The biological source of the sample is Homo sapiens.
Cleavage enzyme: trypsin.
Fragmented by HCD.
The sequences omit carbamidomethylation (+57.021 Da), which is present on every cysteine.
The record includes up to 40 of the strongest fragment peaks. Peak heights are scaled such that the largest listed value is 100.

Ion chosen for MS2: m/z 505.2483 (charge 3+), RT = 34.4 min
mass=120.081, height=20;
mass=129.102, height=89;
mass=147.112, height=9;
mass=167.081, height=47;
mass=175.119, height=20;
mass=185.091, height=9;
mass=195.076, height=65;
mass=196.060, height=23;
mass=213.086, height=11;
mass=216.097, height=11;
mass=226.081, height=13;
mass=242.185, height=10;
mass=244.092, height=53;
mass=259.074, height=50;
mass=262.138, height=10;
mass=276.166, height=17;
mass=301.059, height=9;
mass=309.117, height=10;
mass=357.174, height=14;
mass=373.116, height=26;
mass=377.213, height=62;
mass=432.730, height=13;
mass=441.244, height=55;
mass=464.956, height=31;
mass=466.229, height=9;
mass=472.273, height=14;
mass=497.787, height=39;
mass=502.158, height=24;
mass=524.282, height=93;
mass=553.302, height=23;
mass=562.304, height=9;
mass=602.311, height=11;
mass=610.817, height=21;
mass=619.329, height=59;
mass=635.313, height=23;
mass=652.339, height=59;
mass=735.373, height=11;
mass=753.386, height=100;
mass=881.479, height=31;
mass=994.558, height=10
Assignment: EM[+15.9949]NEIKTQFTTR - 99%
Theoretical neutral mass: 1512.7242 Da
Precursor mass error: -0.8 ppm
Matched intensity: 73%
Bond coverage: 10 of 11
Protein match: WD repeat-containing protein 20 (WDR20, Q8TBZ3)
Protein's organism: Homo sapiens
Observed mass: 1512.723 Da
Explained peaks: 753.386 = y6, 524.282 = y4, 377.213 = y3, 619.329 = y10²⁺, 652.339 = y5, 441.244 = y7²⁺, 244.092 = internal NE, 259.074 = b2-H2O, 497.787 = y8²⁺, 881.479 = y7, 373.116 = b3-H2O, 502.158 = b4-H2O, 635.313 = y5-NH3, 553.302 = y9-H2O²⁺, 610.817 = y10-NH3²⁺, 120.081 = imm(F), 175.119 = y1, 276.166 = y2, 357.174 = internal NEI, 472.273 = internal EIKT, 226.081 = internal NE-H2O, 432.730 = y7-NH3²⁺, 735.373 = y6-H2O, 213.086 = b2-CH4SO, 216.097 = internal NE-CO, 994.558 = y8, 242.185 = internal IK, 562.304 = y9²⁺